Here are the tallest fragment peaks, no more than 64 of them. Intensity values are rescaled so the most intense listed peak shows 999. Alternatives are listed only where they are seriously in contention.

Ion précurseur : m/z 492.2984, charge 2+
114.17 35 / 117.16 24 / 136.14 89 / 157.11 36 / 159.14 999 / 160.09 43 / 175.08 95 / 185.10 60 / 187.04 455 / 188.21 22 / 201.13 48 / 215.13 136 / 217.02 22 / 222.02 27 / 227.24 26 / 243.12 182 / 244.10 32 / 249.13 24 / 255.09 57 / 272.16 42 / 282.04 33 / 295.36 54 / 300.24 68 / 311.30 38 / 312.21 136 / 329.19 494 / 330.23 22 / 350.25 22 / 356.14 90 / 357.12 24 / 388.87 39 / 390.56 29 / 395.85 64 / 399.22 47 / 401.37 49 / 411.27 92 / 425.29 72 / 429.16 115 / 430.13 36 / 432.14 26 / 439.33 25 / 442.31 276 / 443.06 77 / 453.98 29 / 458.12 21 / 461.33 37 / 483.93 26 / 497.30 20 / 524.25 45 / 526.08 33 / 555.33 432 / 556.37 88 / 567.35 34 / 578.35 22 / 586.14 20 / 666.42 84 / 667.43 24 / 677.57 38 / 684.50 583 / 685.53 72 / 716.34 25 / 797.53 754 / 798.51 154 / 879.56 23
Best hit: SVIELLGPR
ID confidence: secure
Calculated monoisotopic mass: 982.5811 Da | Mass error: +1.1 ppm | Share of listed intensity explained: 74% | Neutral mass: 982.582 Da | Residues whose order the peaks leave open: S1-V2, G7-P8
Assignments: y1-H2O (157.11) | a2 (159.14) | y1 (175.08) | b2 (187.04) | b3 (300.24) | y3-NH3 (312.21) | y3 (329.19) | y7 2+ (399.22) | b4-H2O (411.27) | y4-NH3 (425.29) | b4 (429.16) | b4 iso1 (430.13) | y4 (442.31) | b5-H2O (524.25) | y5 (555.33) | y5 iso1 (556.37) | y6-H2O (666.42) | y6 (684.50) | y6 iso1 (685.53) | y7 (797.53) | y7 iso1 (798.51) | y8-NH3 (879.56)

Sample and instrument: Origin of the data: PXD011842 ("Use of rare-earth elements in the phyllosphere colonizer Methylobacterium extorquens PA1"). Sample source (organism): Methylorubrum extorquens PA1. The sample: strain: PA1; material: bacterial cells. The proteins were cleaved with trypsin. Tandem mass spectra were obtained on Orbitrap Fusion by means of HCD fragmentation. The fragment scans are low resolution (about ±0.5 m/z).